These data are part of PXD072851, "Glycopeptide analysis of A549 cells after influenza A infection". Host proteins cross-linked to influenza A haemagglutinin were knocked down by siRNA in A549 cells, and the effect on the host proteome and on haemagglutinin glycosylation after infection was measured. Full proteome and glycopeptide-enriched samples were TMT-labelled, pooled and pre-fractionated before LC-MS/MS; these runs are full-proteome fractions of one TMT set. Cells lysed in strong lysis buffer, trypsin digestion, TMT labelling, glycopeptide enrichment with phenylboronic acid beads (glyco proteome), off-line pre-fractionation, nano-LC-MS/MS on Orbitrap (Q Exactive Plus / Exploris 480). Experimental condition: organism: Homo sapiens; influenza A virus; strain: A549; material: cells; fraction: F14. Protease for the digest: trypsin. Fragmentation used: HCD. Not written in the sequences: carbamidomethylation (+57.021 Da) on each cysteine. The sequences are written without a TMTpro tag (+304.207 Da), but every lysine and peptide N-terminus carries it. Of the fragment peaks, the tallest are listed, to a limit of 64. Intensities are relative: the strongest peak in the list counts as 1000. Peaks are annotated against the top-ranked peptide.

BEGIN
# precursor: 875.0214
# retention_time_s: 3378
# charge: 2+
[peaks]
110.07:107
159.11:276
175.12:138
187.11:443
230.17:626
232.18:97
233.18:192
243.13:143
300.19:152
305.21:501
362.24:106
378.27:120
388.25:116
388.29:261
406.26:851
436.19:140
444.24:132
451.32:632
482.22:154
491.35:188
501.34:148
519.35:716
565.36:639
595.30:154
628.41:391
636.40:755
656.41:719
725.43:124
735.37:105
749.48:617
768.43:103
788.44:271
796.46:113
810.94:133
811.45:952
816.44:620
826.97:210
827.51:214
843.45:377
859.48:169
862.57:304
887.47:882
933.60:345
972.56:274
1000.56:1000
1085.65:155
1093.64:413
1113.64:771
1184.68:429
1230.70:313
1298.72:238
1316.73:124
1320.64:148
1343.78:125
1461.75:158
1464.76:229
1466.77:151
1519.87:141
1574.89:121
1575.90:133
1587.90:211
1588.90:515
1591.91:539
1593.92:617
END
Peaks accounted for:
  451.32 y1
  565.36 y2
  636.40 y3
  749.48 y4
  862.57 y5
  933.60 y6
  1093.64 y7
  1230.70 y8
  1343.78 y9
  406.26 b1
  519.35 b2
  656.41 b3
  816.44 b4
  887.47 b5
  444.24 b5++
  1000.56 b6
  1113.64 b7
  1184.68 b8
  1298.72 b9
  501.34 b2-H2O
  378.27 a1
  491.35 a2
  628.41 a3
  788.44 a4
  859.48 a5
  972.56 a6
  1085.65 a7
  482.22 int(LHCA)
  110.07 imm(H)
  305.21 cleaved tag
Peptide call: TLHCALLANK 0.99
Modified residues: only the fixed ones
Precursor mass error: +1.1 ppm
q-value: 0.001
Source protein: Leucine-rich PPR motif-containing protein, mitochondrial (LRPPRC, P42704)
Protein positions: 410-419
Precursor neutral mass: 1748.028 Da